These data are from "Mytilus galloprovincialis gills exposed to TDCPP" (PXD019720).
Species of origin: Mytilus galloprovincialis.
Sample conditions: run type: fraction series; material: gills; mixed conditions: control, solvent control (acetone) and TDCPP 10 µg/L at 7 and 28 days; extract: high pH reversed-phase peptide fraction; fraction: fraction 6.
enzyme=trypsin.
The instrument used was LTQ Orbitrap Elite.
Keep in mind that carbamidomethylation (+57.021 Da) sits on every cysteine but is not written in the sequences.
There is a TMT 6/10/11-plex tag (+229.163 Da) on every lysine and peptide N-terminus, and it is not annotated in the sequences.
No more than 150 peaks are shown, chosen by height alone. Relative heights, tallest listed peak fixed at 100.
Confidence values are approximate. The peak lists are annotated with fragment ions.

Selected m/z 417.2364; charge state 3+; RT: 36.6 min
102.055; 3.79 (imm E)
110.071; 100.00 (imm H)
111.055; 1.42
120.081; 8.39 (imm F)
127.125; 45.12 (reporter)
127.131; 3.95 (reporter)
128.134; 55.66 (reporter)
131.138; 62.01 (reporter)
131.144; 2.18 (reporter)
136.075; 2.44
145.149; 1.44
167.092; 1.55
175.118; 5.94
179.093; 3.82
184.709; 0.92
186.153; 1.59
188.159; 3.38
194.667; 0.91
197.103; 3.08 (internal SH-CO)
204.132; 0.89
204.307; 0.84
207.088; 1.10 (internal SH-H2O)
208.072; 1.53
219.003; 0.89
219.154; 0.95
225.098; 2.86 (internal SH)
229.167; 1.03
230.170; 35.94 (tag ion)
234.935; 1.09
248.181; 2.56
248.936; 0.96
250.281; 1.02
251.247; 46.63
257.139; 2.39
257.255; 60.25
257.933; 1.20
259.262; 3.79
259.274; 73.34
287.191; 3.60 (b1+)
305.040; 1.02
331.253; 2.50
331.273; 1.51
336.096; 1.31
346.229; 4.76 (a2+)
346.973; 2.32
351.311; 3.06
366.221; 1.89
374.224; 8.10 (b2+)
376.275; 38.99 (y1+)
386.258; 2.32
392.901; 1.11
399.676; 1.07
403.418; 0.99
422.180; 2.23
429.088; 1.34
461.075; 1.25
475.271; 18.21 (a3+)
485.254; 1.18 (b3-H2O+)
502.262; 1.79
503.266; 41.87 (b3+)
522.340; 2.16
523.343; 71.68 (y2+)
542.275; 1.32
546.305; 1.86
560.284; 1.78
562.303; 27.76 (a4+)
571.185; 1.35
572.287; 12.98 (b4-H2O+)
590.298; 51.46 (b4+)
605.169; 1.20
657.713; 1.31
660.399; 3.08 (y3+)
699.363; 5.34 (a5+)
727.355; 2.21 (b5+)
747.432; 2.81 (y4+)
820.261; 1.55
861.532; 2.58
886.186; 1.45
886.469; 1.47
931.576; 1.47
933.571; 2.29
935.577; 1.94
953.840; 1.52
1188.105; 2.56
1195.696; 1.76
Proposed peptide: GSESHFK, probability 0.99
Monoisotopic mass: 1248.6868 Da
Explained intensity: 69%
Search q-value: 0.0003
Protein: BolA protein (MGAL_10B017444, A0A8B6HJ40)
Residues: 62-68
Protein's organism: Mytilus galloprovincialis
Precursor neutral mass: 1248.687 Da
Stretches of unproven order: none